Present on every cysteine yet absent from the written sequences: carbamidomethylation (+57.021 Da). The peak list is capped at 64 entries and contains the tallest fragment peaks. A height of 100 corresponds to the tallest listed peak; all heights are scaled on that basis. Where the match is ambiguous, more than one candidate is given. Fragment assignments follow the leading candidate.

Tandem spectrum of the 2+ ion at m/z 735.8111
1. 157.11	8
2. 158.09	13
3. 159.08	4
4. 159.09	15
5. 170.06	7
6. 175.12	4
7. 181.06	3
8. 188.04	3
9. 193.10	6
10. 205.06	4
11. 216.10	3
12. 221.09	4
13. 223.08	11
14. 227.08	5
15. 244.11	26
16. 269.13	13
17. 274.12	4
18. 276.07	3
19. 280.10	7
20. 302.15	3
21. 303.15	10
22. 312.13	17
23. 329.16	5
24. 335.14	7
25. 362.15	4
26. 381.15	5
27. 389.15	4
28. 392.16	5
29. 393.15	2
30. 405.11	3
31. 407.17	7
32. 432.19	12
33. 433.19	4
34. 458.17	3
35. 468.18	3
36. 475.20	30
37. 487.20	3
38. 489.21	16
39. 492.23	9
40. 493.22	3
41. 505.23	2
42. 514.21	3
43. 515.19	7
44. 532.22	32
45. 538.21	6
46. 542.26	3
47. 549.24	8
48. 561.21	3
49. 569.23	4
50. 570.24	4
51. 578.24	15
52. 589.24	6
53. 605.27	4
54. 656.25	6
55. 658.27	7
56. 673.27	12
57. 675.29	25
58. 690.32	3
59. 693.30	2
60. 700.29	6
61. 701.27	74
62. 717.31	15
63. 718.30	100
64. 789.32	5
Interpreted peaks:
* 223.08 = y_2 +M[+15.9949]G
* 280.10 = y_3 +G
* 381.15 = y_4 +T
* 468.18 = y_5 +S
* 569.23 = y_6 +T
* 274.12 = b_2 +LC
* 389.15 = b_3 +D
* 789.32 = b_7
* 159.08 = y_2-CH4SO
* 205.06 = y_2-H2O
* 216.10 = y_3-CH4SO
* 505.23 = y_6-CH4SO
Likeliest peptide: LCDEEAALTSTGM[+15.9949]G 0.90
Molecular formula: C57H95N15O26S2 | Bond coverage: 8 of 13 | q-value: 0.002 | Neutral mass: 1469.608 Da

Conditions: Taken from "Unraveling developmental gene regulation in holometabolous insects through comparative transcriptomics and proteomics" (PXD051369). Taxonomy: Bombyx mori. Conditions of this sample: material: whole animal; time: egg, freshly laid (white); stage: egg. Enzymatic digestion was performed using trypsin. MS2 spectra: HCD, acquired on Orbitrap Exploris 480.